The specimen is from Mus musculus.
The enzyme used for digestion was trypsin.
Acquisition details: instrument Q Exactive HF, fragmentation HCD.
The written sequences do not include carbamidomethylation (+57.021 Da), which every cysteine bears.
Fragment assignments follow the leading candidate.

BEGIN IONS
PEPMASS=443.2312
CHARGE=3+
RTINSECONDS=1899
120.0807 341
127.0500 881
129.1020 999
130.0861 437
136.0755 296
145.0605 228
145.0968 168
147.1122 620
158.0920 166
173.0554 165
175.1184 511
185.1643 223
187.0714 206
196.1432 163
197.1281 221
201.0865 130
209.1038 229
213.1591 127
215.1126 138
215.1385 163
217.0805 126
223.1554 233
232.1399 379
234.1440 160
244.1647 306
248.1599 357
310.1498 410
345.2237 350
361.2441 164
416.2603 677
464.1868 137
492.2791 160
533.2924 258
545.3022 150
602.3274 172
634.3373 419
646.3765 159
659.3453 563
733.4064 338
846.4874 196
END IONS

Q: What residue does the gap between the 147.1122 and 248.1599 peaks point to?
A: A difference of 101.0477 is observed; it matches threonine (T), residue mass 101.0477.

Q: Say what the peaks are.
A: y_1-H2O = 129.1020, y_1-NH3 = 130.0861, a_2 = 145.0605, y_1 = 147.1122, b_2 = 173.0554, y_2 = 248.1599, internal-TAH = 310.1498, y_3 = 361.2441, b_5-H2O = 464.1868, y_9 2+ = 492.2791, y_6 = 634.3373, y_7 = 733.4064, y_8 = 846.4874

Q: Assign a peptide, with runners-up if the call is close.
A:
1. GDTAHIVGSELTK (prob. 99%)
Another precursor seems to contribute: VKVDEVGGEALGR (3+), giving y_1 = 175.1184, y_2 = 232.1399, y_3 = 345.2237, y_4 = 416.2603, y_5 = 545.3022, y_6 = 602.3274, y_7 = 659.3453